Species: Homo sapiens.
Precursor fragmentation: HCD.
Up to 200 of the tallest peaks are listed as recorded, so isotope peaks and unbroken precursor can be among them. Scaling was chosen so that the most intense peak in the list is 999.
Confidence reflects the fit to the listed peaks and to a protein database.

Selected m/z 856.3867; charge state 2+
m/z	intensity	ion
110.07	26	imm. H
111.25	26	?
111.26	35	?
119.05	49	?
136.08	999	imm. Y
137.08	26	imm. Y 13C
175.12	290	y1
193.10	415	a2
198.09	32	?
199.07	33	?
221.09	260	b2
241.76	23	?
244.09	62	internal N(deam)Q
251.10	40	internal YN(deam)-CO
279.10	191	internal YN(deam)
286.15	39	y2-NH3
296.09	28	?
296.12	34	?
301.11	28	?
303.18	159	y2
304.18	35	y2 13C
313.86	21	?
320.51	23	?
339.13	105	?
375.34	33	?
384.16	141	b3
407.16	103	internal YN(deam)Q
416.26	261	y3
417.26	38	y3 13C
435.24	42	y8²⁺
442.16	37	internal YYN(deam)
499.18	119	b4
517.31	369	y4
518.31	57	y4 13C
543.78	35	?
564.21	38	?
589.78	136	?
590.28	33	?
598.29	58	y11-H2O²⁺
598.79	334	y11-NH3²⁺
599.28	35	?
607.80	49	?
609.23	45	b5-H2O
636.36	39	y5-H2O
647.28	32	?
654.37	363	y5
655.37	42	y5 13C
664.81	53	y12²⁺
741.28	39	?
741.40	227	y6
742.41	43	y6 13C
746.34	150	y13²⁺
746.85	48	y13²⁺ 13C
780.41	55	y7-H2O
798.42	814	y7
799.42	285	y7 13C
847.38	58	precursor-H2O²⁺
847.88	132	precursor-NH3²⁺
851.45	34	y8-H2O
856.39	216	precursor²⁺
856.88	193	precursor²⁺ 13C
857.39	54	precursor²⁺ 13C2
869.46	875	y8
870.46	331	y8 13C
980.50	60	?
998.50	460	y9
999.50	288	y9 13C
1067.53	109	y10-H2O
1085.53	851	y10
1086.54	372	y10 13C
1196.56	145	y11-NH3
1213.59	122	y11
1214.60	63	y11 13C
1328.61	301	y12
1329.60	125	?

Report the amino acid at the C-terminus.
That is arginine (R).

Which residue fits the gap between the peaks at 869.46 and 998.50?
The gap comes to 129.04. The residue that fits is glutamate (E), residue mass 129.04.

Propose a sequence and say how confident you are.
GYYN(deam)QSEAGSHTIQR (confidence 99%)

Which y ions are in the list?
y1, y2, y3, y4, y5, y6, y7, y8, y9, y10, y11, y12 and y13.

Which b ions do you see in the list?
b2, b3 and b4.

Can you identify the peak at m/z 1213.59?
m/z 1213.59 is identified as y11, representing the last 11 residues (QSEAGSHTIQR), charge 1+.

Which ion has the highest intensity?
Peak at m/z 136.08, assigned imm. Y: the immonium ion of tyrosine.